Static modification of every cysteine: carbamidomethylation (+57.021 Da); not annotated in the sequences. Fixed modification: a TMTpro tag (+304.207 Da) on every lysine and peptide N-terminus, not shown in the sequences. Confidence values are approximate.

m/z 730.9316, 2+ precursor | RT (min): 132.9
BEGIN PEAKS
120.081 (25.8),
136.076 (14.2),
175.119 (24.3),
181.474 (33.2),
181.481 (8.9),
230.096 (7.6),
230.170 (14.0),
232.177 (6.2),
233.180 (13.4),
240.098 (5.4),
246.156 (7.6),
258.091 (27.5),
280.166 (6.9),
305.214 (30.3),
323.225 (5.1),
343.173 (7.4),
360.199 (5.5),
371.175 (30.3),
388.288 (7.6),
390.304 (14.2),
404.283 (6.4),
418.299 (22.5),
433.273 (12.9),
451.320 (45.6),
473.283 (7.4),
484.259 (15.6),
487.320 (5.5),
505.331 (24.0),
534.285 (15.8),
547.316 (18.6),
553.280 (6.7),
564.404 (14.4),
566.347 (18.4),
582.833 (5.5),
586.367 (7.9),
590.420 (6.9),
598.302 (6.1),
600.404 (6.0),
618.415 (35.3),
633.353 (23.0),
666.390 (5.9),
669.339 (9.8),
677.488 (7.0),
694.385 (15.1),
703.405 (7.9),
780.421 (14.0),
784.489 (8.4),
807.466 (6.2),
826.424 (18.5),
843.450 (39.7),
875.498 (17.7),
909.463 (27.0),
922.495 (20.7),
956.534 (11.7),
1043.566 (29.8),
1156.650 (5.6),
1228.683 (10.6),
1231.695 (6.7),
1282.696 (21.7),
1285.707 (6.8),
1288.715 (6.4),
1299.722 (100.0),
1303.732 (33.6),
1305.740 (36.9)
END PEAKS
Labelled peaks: y1 at 175.119 | y2 at 246.156 | y3 at 360.199 | y4 at 473.283 | y5 at 586.367 | y7 at 843.450 | y8 at 956.534 | y9 at 1043.566 | b1 at 418.299 | b2 at 505.331 | b3 at 618.415 | b5 at 875.498 | y3-NH3 at 343.173 | y7-NH3 at 826.424 | b2-H2O at 487.320 | b3-H2O at 600.404 | a1 at 390.304 | a3 at 590.420 | int(LPC) at 371.175 | int(LPCI) at 484.259 | int(PCILN) at 598.302 | int(PCILNA) at 669.339 | whole tag at 305.214
Match: LSLPCILNAR
Conf.: confident, 99%
Modifications: only the fixed ones
Explained intensity: 36%
Cleavages seen: 8 of 9
Termini: one end was not made by the enzyme
Order taken from the database: P4-C5

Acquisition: The study covers Homo sapiens and Mus musculus. The sample: run type: fraction series; material: hippocampus; tmt channels: wild type and Crbn knockout mice (4 each); fraction: 14. Proteins were digested with trypsin. Tandem mass spectra were obtained on Orbitrap Eclipse by means of HCD fragmentation.